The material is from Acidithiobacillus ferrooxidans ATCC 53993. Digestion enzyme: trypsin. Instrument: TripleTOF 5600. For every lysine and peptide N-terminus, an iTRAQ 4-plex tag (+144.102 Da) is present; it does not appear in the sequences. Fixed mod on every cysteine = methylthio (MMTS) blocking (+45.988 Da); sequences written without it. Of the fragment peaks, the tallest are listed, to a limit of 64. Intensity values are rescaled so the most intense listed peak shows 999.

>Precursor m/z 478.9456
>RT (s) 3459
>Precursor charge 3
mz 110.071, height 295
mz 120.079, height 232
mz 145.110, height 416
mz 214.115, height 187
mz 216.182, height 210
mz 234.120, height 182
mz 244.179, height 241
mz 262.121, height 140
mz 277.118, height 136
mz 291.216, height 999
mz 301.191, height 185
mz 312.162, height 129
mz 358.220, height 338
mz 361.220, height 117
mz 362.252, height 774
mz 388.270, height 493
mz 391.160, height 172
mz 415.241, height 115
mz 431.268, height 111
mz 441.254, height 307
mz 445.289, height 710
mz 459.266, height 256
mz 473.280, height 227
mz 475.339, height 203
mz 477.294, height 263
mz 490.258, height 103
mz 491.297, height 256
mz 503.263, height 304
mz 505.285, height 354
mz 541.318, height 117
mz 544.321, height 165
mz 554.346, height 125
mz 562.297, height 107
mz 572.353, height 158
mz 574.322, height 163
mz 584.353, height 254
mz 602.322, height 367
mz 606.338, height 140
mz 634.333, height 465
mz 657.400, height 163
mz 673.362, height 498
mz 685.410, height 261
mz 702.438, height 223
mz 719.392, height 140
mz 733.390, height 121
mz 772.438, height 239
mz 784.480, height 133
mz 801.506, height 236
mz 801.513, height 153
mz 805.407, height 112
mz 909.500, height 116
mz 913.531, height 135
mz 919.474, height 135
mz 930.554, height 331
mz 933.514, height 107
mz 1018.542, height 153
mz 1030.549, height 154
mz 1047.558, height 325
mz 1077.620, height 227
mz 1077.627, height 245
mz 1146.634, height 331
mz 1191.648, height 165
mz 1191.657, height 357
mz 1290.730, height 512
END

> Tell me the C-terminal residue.
Lysine (K)

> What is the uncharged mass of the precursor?
Applying (m/z − 1.00728) × 3 yields 1433.815 Da.

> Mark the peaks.
291.216 [y(1) +K], 388.270 [y(2) +P], 445.289 [y(3) +G], 702.438 [y(5) +TR], 801.506 [y(6) +V], 930.554 [y(7) +E], 1077.620 [y(8) +F], 1191.657 [y(9) +N], 244.179 [b(1) +V], 358.220 [b(2) +N], 505.285 [b(3) +F], 634.333 [b(4) +E], 733.390 [b(5) +V], 1047.558 [b(8) +TRG], 584.353 [y(4)-NH3], 685.410 [y(5)-NH3], 784.480 [y(6)-NH3], 913.531 [y(7)-NH3], 1030.549 [b(8)-NH3], 216.182 [a(1)], 477.294 [a(3)], 606.338 [a(4)], 473.280 [p-NH3(3+)], 277.118 [internal FE], 391.160 [internal NFE], 120.079 [immonium F], 145.110 [cleaved tag]

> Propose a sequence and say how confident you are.
VNFEVTRGPK, confident

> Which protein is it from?
Cold-shock protein (A4H96_05825, A0A179BJ69), residues 48 to 57.